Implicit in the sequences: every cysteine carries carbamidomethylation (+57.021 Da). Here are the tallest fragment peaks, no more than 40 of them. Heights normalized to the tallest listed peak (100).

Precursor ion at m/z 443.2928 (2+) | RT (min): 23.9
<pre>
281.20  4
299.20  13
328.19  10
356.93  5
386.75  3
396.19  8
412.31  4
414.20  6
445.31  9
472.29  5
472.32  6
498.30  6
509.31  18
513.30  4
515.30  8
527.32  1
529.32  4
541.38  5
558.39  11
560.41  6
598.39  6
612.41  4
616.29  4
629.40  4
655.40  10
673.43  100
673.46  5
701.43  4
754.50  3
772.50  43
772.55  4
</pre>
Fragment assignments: y(4) = 445.31, y(5) +L = 558.39, y(6) +D = 673.43, y(7) +V = 772.50, y(7)++ = 386.75, b(3) +IVD = 328.19, b(5) +LG = 498.30, y(5)-NH3 = 541.38, y(6)-H2O = 655.40
Top candidate: IVDLGKLK, probability 99%
PTMs: none
Molecular formula: C41H76N10O11
Monoisotopic mass: 884.5695 Da
Matched intensity: 61%
Bond coverage: 5 of 7
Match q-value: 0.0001
Taxon: Brucella abortus

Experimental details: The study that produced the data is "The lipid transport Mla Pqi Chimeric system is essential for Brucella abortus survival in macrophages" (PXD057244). organism=Brucella abortus. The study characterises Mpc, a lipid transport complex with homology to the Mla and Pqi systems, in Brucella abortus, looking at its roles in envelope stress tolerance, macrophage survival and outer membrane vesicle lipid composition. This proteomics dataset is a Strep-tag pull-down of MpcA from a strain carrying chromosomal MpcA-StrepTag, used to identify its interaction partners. Conditions of this sample: material: cell lysate; extract: Strep-tag affinity pull-down of MpcA (MagStrep XT beads). The digesting enzyme was trypsin. Data were collected on timsTOF Pro.